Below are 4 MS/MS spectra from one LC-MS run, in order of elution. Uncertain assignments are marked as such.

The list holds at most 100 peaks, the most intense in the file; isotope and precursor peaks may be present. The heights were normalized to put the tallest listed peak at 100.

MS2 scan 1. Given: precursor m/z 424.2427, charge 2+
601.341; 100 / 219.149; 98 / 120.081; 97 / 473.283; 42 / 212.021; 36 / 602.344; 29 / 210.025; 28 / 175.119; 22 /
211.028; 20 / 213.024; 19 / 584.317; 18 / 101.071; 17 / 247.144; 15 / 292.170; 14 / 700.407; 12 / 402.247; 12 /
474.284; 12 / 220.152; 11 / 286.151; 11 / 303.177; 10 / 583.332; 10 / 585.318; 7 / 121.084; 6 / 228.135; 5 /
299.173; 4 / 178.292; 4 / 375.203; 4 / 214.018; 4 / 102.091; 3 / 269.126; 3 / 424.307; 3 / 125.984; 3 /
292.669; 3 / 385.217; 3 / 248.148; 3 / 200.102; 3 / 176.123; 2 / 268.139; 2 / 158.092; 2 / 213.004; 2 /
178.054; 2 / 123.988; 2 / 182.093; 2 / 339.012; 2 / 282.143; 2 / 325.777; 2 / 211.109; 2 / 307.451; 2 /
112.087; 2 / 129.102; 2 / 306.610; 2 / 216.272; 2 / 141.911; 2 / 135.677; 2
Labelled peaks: 175.119 y1, 303.177 y2, 402.247 y3, 473.283 y4, 601.341 y5, 700.407 y6, 247.144 b2, 375.203 b3, 158.092 y1-NH3, 286.151 y2-NH3, 385.217 y3-NH3, 584.317 y5-NH3, 219.149 a2, 200.102 int(QA), 228.135 int(VQ), 299.173 int(VQA), 101.071 Q immonium, 112.087 R-NH3 immonium, 120.081 F immonium, 121.084 F immonium isotope, 176.123 y1 isotope, 220.152 a2 isotope, 248.148 b2 isotope, 474.284 y4 isotope, 585.318 y5-NH3 isotope, 602.344 y5 isotope
First choice: FVQAVQR
Match confidence: 0.99
Order taken from the database: none

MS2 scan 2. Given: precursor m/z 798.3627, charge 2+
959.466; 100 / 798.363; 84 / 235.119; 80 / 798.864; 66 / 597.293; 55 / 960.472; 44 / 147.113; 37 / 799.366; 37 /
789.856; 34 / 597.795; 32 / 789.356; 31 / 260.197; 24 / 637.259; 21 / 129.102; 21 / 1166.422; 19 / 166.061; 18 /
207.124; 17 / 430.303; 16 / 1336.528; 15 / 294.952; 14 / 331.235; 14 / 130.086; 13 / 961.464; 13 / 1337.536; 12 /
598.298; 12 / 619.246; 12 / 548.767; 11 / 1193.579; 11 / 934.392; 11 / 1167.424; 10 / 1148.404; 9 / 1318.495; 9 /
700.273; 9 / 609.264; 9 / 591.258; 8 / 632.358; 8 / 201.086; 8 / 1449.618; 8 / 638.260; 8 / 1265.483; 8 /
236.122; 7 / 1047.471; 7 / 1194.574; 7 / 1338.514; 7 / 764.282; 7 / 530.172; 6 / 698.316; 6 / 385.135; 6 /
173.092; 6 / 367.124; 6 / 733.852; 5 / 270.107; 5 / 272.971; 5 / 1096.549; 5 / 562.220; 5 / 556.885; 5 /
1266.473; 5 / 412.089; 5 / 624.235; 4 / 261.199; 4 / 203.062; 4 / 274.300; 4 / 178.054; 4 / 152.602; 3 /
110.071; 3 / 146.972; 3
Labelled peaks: 147.113 y1, 260.197 y2, 331.235 y3, 430.303 y4, 632.358 y6, 959.466 y9, 548.767 y10^2+, 1193.579 y11, 597.293 y11^2+, 698.316 y13^2+, 201.086 b2, 637.259 b6, 1166.422 b11, 1265.483 b12, 1336.528 b13, 1449.618 b14, 129.102 y1-H2O, 130.086 y1-NH3, 270.107 b3-H2O, 385.135 b4-H2O, 619.246 b6-H2O, 1148.404 b11-H2O, 624.235 b12-H2O^2+, 173.092 a2, 609.264 a6, 789.356 parent-H2O^2+, 789.856 parent-NH3^2+, 798.363 parent^2+, 207.124 int(PH-CO), 235.119 int(PH), 530.172 int(PDDSD), 110.071 H immonium, 236.122 int(PH) isotope, 261.199 y2 isotope, 597.795 y11^2+ isotope, 598.298 y11^2+ 2nd isotope, 638.260 b6 isotope, 798.864 parent^2+ isotope, 799.366 parent^2+ 2nd isotope, 960.472 y9 isotope, 1167.424 b11 isotope, 1194.574 y11 isotope, 1337.536 b13 isotope
First choice: EASDPHPDDSDVALK
Match confidence: 0.99
Order taken from the database: E1-A2, S3-D4, P7-D9, S10-D11

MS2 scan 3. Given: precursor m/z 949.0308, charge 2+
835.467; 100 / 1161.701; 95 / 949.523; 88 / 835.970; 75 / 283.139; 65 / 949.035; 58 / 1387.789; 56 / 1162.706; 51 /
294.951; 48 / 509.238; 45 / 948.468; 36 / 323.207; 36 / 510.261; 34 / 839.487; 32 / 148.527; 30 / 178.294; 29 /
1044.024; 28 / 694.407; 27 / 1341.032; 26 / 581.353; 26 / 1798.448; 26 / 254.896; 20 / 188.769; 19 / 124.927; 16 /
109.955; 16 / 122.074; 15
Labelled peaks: 839.487 y8, 1161.701 y11, 581.353 y11^2+, 1387.789 y13, 694.407 y13^2+, 835.467 y16^2+, 510.261 b6, 949.035 parent^2+, 283.139 int(PGQ), 323.207 int(PPK), 509.238 int(PGQPE), 835.970 y16^2+ isotope, 1162.706 y11 isotope
First choice: AGVPGQPEPPKPSAPVQLK
Match confidence: 0.60

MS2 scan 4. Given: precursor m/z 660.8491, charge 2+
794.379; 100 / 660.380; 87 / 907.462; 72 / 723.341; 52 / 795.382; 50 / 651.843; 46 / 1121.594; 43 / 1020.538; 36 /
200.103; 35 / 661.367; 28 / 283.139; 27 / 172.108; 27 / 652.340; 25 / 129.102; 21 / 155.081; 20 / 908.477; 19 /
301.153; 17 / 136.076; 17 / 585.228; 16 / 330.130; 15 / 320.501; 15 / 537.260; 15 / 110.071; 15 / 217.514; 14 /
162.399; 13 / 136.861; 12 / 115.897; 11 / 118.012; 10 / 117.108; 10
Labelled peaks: 723.341 y6, 794.379 y7, 907.462 y8, 1020.538 y9, 1121.594 y10, 200.103 b2, 301.153 b3, 283.139 b3-H2O, 172.108 a2, 651.843 parent-H2O^2+, 652.340 parent-H2O^2+ isotope, 795.382 y7 isotope
First choice: QATLLASNEAFR
Match confidence: 0.90
Order taken from the database: Q1-A2, S7-R12

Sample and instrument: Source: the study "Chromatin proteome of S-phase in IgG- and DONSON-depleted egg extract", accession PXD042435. Organism of origin: Xenopus laevis. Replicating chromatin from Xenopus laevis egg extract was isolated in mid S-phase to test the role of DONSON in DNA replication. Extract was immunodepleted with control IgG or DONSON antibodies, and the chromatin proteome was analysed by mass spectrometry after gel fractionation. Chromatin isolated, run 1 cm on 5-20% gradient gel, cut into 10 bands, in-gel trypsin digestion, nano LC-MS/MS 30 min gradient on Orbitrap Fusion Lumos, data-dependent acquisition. Recorded for this sample: material: egg extract replicating chromatin; fraction: band 10. Proteolysis was carried out with trypsin. Analysis was carried out on Orbitrap Fusion Lumos.